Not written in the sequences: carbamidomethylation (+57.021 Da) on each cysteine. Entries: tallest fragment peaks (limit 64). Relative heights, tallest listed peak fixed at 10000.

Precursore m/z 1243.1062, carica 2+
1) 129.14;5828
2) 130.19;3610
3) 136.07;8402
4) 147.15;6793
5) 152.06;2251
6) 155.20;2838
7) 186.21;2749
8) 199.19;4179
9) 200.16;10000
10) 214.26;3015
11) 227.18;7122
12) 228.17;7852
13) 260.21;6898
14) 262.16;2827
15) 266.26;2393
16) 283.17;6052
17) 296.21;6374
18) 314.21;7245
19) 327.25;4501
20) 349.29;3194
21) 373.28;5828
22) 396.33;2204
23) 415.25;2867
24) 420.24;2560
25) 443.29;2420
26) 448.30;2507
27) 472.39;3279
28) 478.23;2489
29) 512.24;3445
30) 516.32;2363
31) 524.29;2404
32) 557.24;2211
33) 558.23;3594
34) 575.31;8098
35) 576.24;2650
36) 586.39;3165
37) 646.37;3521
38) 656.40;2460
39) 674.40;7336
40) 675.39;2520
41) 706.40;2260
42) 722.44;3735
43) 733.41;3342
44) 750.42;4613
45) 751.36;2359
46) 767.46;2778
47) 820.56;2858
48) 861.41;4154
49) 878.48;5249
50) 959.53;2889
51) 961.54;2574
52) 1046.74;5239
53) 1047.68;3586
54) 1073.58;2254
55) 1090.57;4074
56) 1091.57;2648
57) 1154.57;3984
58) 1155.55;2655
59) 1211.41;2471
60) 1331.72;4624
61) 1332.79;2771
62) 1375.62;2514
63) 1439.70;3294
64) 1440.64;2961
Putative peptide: NIVDGNHQM[+15.9949]EPGMPESFNVLLK (90%)
Modified residues: oxidation on M9
Chemical formula: C107H169N29O35S2
Calculated mass: 2484.1777 Da
Precursor mass error: +8.1 ppm
Backbone bonds with an ion: 12 of 21
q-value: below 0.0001
Precursor neutral mass: 2484.198 Da
Assignments:
  200.16 a2
  228.17 b2
  260.21 y2
  147.15 y1
  129.14 y1-H2O
  373.28 y3
  878.48 b8
  1046.74 y9
  1331.72 y12
  750.42 b7
  327.25 b3
  861.41 b8-NH3
  1154.57 b10
  1047.68 y9 M+1
  733.41 y6 or b7-NH3
  1439.70 b13
  472.39 y4
  586.39 y5
  1440.64 b13 M+1
  820.56 y7
  1332.79 y12 M+1
  1155.55 b10 M+1
  751.36 b7 M+1

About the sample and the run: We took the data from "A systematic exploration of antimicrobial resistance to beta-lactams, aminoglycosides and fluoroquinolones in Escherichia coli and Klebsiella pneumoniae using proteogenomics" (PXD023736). This sample is of Escherichia coli origin. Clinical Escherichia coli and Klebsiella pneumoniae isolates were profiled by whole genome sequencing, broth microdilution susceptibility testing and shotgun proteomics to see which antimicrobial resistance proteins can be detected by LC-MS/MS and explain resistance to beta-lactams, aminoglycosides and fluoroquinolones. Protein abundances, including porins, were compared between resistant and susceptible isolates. Sample details: material: cell pellet; medium: Mueller-Hinton II broth; time: overnight culture. Proteins were digested with trypsin. Instrument = Orbitrap Fusion Lumos; fragmentation = HCD. Low-resolution MS/MS; allow 0.5 m/z on fragment masses.